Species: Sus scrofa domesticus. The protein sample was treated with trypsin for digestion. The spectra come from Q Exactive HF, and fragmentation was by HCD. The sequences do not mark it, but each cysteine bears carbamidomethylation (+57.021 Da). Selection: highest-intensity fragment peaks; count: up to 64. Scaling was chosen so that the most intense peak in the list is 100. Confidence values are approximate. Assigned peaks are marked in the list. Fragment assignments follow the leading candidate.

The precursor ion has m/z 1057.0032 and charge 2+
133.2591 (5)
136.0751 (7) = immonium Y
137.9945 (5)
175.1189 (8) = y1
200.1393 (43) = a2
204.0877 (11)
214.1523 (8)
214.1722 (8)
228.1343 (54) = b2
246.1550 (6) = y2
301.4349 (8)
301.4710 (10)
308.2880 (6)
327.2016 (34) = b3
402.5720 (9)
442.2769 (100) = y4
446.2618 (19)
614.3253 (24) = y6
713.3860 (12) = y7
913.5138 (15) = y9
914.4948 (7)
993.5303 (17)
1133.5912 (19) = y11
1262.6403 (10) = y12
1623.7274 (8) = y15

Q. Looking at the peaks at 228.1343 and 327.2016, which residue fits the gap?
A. The residue mass of valine (V) is 99.0684, which matches the gap of 99.0673.

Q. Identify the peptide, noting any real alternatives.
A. NIVYSCNEGYSLVGDPVAR - almost certain, 99%

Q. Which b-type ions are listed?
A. b2 and b3.

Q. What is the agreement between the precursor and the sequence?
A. Compared with the calculated m/z (1057.0046), the error amounts to -1.3 ppm.

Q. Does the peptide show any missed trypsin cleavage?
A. The peptide contains none.